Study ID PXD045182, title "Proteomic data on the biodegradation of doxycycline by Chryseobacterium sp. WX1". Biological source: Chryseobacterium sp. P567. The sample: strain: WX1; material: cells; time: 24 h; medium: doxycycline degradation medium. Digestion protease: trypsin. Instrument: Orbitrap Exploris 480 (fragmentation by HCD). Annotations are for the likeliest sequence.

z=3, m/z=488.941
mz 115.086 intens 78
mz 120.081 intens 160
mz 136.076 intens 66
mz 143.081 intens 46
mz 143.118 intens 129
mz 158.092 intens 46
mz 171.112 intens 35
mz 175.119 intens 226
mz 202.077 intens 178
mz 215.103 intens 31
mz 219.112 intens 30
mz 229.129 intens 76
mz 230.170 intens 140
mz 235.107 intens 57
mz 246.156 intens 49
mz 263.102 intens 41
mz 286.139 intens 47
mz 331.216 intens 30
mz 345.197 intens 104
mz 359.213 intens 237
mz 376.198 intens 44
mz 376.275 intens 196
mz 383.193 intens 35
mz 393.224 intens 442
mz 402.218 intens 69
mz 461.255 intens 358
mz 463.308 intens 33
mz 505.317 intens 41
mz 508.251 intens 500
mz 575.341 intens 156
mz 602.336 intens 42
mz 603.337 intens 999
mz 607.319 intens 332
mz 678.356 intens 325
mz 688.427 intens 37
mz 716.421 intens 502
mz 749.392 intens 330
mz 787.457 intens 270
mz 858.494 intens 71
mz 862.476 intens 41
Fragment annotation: internal-AA-CO at 115.086, Imm-F at 120.081, internal-AA at 143.081, internal-AV-CO at 143.118, y1-NH3 at 158.092, internal-AV at 171.112, y1 at 175.119, internal-VD at 215.103, internal-FA at 219.112, y2-NH3 at 229.129, tag ion at 230.170, internal-DF-CO at 235.107, y2 at 246.156, internal-DF at 263.102, internal-AVD at 286.139, a1 at 331.216, b1 at 359.213, y3-NH3 at 376.198, y3 at 393.224, y4 at 508.251, a3 at 575.341, b3 at 603.337, y5 at 607.319, y6 at 678.356, a4 at 688.427, b4 at 716.421, y7 at 749.392, b5 at 787.457, b6 at 858.494, y8 at 862.476
Likeliest peptide: (+229.16)-EMLLAAVDFAR
ID confidence: near certain, 99%
Mods: a TMT 6/10/11-plex tag on the N-terminus
Formula: C63[13C]4H110N15[15N]O18S
Cleavages seen: 9 of 10
Neutral mass: 1463.801 Da
Order not fixed by the main ion series: M2-L3